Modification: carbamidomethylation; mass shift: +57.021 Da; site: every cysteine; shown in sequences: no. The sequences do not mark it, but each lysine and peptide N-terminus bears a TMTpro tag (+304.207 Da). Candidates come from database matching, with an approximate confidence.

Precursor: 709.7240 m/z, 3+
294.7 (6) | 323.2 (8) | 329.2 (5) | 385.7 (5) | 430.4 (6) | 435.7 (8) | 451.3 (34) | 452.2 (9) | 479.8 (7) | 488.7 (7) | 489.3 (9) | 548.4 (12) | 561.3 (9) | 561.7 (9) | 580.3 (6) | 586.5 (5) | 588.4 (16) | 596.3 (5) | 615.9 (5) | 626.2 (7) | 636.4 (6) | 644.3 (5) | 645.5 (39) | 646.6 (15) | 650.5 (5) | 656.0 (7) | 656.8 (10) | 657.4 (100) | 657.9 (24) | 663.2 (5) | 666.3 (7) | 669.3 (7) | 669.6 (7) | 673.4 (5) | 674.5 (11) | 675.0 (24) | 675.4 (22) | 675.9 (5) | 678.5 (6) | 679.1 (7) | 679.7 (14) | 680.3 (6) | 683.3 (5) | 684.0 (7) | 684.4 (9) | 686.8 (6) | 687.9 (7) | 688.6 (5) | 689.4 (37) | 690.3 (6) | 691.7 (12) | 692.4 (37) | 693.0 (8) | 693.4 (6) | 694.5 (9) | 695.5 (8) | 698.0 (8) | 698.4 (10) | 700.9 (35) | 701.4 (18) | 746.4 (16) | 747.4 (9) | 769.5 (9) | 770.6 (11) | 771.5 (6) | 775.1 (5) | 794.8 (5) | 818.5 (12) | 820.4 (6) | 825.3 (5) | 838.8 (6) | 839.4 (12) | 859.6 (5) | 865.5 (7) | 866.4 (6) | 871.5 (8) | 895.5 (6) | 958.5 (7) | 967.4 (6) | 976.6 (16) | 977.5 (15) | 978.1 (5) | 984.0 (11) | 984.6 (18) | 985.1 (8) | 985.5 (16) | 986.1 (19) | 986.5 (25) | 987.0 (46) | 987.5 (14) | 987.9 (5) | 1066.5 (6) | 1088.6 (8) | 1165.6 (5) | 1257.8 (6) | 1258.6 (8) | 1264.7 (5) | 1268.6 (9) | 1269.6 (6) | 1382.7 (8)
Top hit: ALAEEGTYELTGHK (confidence 0.99)
Mods: only the fixed ones | Formula: C82[13C]14H153N19[15N]4O30 | Intensity explained: 25% | Bond coverage: 8 of 13 | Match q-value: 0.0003 | Taxon: Streptomyces formicae | Measured neutral mass: 2126.150 Da | Order not shown by the fragments: A1-E4, G6-T7, Y8-E9
Fragment assignments: 294.7 (y2 2+) | 323.2 (y3 2+) | 451.3 (y1) | 452.2 (y1 13C) | 488.7 (b7 2+) | 588.4 (y2) | 645.5 (y3) | 646.6 (y3 13C) | 689.4 (b4) | 690.3 (b4 13C) | 691.7 (b10 2+) | 746.4 (y4) | 747.4 (y4 13C) | 770.6 (b12 2+) | 818.5 (b5) | 839.4 (b13 2+) | 859.6 (y5) | 958.5 (b7-H2O) | 976.6 (b7) | 1268.6 (b9) | 1269.6 (b9 13C)

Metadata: The sample material stems from Streptomyces formicae. Recorded for this sample: material: whole-cell biomass; medium: SFM agar; time: 5 days growth. Digestion protease: trypsin. Note that the data were acquired on Orbitrap Eclipse with CID fragmentation. Expect fragment mass errors of up to 0.5 m/z.